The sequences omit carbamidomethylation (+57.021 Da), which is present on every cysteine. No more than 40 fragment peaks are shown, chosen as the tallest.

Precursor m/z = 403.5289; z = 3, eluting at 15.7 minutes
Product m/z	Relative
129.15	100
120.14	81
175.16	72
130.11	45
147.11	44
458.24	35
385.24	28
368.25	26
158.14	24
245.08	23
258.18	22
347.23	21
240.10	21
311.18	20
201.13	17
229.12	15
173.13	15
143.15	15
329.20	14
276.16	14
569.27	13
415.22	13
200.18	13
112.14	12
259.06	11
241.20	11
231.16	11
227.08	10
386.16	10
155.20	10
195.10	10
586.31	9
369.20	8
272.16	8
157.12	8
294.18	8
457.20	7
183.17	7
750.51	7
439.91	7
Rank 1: AKEEFEQAEK (confident)
Chemical formula: C52H81N13O20 | Theoretical neutral mass: 1207.5721 Da | Matched intensity: 48% | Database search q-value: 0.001 | Protein: Methyl-accepting transducer domain-containing protein (AB1Y20_013149, A0AB34IMR1)
Matched peaks: 120.14 = immonium F | 129.15 = y1-H2O | 147.11 = y1 | 183.17 = b2-NH3 | 200.18 = b2 | 258.18 = y2-H2O | 276.16 = y2 | 311.18 = b3-H2O | 329.20 = b3 | 347.23 = y3 | 457.20 = y4-H2O | 458.24 = b4 | 569.27 = y9++ | 586.31 = y5-H2O

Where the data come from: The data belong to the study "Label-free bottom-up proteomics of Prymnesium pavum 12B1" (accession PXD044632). Taxon: Prymnesium parvum. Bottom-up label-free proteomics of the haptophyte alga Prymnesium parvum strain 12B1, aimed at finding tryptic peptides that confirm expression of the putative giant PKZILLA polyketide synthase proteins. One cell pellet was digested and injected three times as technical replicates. The sample: strain: 12B1; material: lyophilized cell pellet; extract: tryptic peptides (urea/SDS lysate). Proteolytic enzyme: trypsin. The peptide ions were fragmented by HCD; the mass spectrometer was Orbitrap Fusion. The fragment scans are low resolution (about ±0.5 m/z).